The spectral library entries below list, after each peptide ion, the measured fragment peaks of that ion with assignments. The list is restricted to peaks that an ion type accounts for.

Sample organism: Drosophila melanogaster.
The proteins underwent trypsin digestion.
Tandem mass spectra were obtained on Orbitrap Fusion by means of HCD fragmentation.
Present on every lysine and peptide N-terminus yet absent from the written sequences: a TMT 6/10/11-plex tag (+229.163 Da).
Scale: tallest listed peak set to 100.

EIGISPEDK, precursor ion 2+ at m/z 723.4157
pico 230.1699 intens. 100 whole tag
pico 331.2173 intens. 29 a1
pico 342.1288 intens. 3 int(PED)
pico 359.2123 intens. 76 b1
pico 376.2751 intens. 80 y1
pico 429.1610 intens. 2 int(SPED)
pico 444.3013 intens. 15 a2
pico 472.2962 intens. 28 b2
pico 491.3020 intens. 17 y2
pico 529.3177 intens. 56 b3
pico 614.4067 intens. 21 a4
pico 620.3442 intens. 4 y3
pico 642.4017 intens. 38 b4
pico 701.4386 intens. 5 a5
pico 711.4232 intens. 6 b5-H2O
pico 714.4114 intens. 5 parent-H2O^2
pico 717.3973 intens. 61 y4
pico 729.4337 intens. 34 b5
pico 786.4177 intens. 3 y5-H2O
pico 804.4294 intens. 48 y5
pico 917.5132 intens. 7 y6
pico 927.5345 intens. 2 a7
pico 955.5286 intens. 6 b7
pico 974.5350 intens. 26 y7
pico 1070.5553 intens. 19 b8
pico 1087.6184 intens. 18 y8
Confidence: very strong, 99%

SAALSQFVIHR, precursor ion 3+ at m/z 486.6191
pico 120.0809 intens. 22 F immonium
pico 156.5927 intens. 1 y2^2
pico 158.0925 intens. 2 y1-NH3
pico 175.1190 intens. 25 y1
pico 198.0873 intens. 1 int(SQ-H2O)
pico 213.1347 intens. 2 y3^2
pico 216.0979 intens. 5 int(SQ)
pico 219.1492 intens. 4 int(FV-CO)
pico 230.1702 intens. 5 whole tag
pico 247.1441 intens. 2 int(FV)
pico 251.1502 intens. 4 int(IH)
pico 294.1672 intens. 2 y2-H2O
pico 295.1512 intens. 11 y2-NH3
pico 312.1777 intens. 16 y2
pico 317.2020 intens. 6 b1
pico 350.2184 intens. 2 int(VIH)
pico 360.2443 intens. 5 a2
pico 363.1662 intens. 1 int(SQF)
pico 388.2392 intens. 29 b2
pico 391.7165 intens. 1 y6-NH3^2
pico 408.2353 intens. 5 y3-NH3
pico 425.2618 intens. 32 y3
pico 431.2813 intens. 13 a3
pico 459.2762 intens. 100 b3
pico 507.3036 intens. 2 y4-NH3
pico 524.3303 intens. 32 y4
pico 544.3657 intens. 7 a4
pico 572.3605 intens. 45 b4
pico 631.3978 intens. 3 a5
pico 641.3822 intens. 18 b5-H2O
pico 654.3717 intens. 3 y5-NH3
pico 659.3926 intens. 17 b5
pico 671.3989 intens. 35 y5
pico 759.4566 intens. 4 a6
pico 769.4409 intens. 6 b6-H2O
pico 782.4308 intens. 10 y6-NH3
pico 787.4514 intens. 15 b6
pico 799.4576 intens. 7 y6
pico 869.4628 intens. 4 y7-NH3
pico 886.4899 intens. 7 y7
pico 906.5254 intens. 1 a7
pico 934.5202 intens. 3 b7
Confidence: very strong, 99%

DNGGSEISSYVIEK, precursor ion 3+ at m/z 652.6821
pico 136.0759 intens. 50 Y immonium
pico 183.1132 intens. 3 int(IS-H2O)
pico 185.1652 intens. 6 int(VI-CO)
pico 199.0717 intens. 6 int(SE-H2O)
pico 201.1238 intens. 2 int(IS)
pico 213.1601 intens. 2 int(VI)
pico 215.1394 intens. 2 int(EI-CO)
pico 217.0823 intens. 2 int(SE)
pico 223.1081 intens. 6 int(SY-CO)
pico 230.1706 intens. 18 whole tag
pico 235.1445 intens. 6 int(YV-CO)
pico 243.1342 intens. 2 int(EI)
pico 251.1030 intens. 5 int(SY)
pico 263.1393 intens. 2 int(YV)
pico 320.1246 intens. 4 int(SSY-H2O)
pico 338.1351 intens. 2 int(SSY)
pico 345.1977 intens. 4 b1
pico 376.2762 intens. 52 y1
pico 459.2410 intens. 3 b2
pico 487.3089 intens. 8 y2-H2O
pico 505.3193 intens. 78 y2
pico 516.2626 intens. 4 b3
pico 573.2846 intens. 16 b4
pico 618.4038 intens. 83 y3
pico 632.3220 intens. 3 a5
pico 642.3064 intens. 11 b5-H2O
pico 660.3171 intens. 19 b5
pico 717.4731 intens. 33 y4
pico 761.3654 intens. 12 a6
pico 771.3500 intens. 7 b6-H2O
pico 789.3599 intens. 100 b6
pico 874.4501 intens. 3 a7
pico 880.5375 intens. 6 y5
pico 902.4450 intens. 14 b7
pico 967.5702 intens. 3 y6
pico 971.4667 intens. 6 b8-H2O
pico 989.4772 intens. 7 b8
pico 1048.5144 intens. 3 a9
pico 1054.6019 intens. 3 y7
pico 1058.4989 intens. 25 b9-H2O
pico 1076.5094 intens. 9 b9
pico 1211.5784 intens. 2 a10
pico 1221.5631 intens. 2 b10-H2O
pico 1239.5737 intens. 3 b10
Confidence: very strong, 99%

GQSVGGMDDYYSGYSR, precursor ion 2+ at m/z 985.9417
pico 136.0757 intens. 45 Y immonium
pico 158.0925 intens. 9 y1-NH3
pico 175.1190 intens. 23 y1
pico 230.1701 intens. 40 whole tag
pico 245.1243 intens. 17 y2-NH3
pico 251.1025 intens. 8 int(YS)
pico 259.1966 intens. 10 a1
pico 262.1508 intens. 7 y2
pico 287.1915 intens. 27 b1
pico 290.1133 intens. 5 int(YSG-H2O)
pico 308.1239 intens. 7 int(YSG)
pico 361.1174 intens. 4 int(GGMD)
pico 362.1015 intens. 4 int(MDD)
pico 387.2551 intens. 24 a2
pico 408.1876 intens. 7 y3-NH3
pico 415.2501 intens. 36 b2
pico 425.2141 intens. 4 y3
pico 465.2090 intens. 5 y4-NH3
pico 474.2872 intens. 24 a3
pico 482.2356 intens. 12 y4
pico 484.2715 intens. 5 b3-H2O
pico 502.2822 intens. 50 b3
pico 552.2411 intens. 6 y5-NH3
pico 569.2678 intens. 12 y5
pico 573.3558 intens. 26 a4
pico 583.3401 intens. 5 b4-H2O
pico 601.3508 intens. 31 b4
pico 658.3723 intens. 17 b5
pico 715.3044 intens. 4 y6-NH3
pico 715.3938 intens. 21 b6
pico 732.3313 intens. 10 y6
pico 818.4397 intens. 5 a7
pico 846.4345 intens. 8 b7
pico 877.3847 intens. 7 y7-H2O
pico 895.3949 intens. 100 y7
pico 961.4615 intens. 22 b8
pico 976.9362 intens. 6 parent-H2O^2
pico 977.4355 intens. 8 parent-NH3^2
pico 992.4119 intens. 5 y8-H2O
pico 993.3995 intens. 4 y8-NH3
pico 1010.4216 intens. 47 y8
pico 1076.4880 intens. 62 b9
pico 1125.4485 intens. 5 y9
pico 1211.5565 intens. 5 a10
pico 1239.5519 intens. 14 b10
pico 1313.5106 intens. 6 y11
pico 1370.5320 intens. 18 y12
pico 1402.6150 intens. 4 b11
pico 1469.6005 intens. 6 y13
pico 1556.6326 intens. 8 y14
Confidence: very strong, 99%

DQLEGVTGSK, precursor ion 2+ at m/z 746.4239
pico 230.1700 intens. 100 whole tag
pico 317.2018 intens. 21 a1
pico 345.1966 intens. 35 b1
pico 376.2751 intens. 33 y1
pico 445.2601 intens. 11 a2
pico 463.3071 intens. 7 y2
pico 473.2550 intens. 32 b2
pico 520.3286 intens. 18 y3
pico 558.3442 intens. 12 a3
pico 586.3391 intens. 16 b3
pico 621.3762 intens. 26 y4
pico 687.3866 intens. 8 a4
pico 715.3818 intens. 23 b4
pico 720.4459 intens. 4 y5
pico 772.4033 intens. 22 b5
pico 777.4661 intens. 22 y6
pico 843.4769 intens. 9 a6
pico 871.4719 intens. 13 b6
pico 906.5087 intens. 14 y7
pico 972.5200 intens. 5 b7
pico 1019.5929 intens. 6 y8
pico 1147.6530 intens. 5 y9
pico 1148.6523 intens. 5 y9 isotope
Confidence: very strong, 99%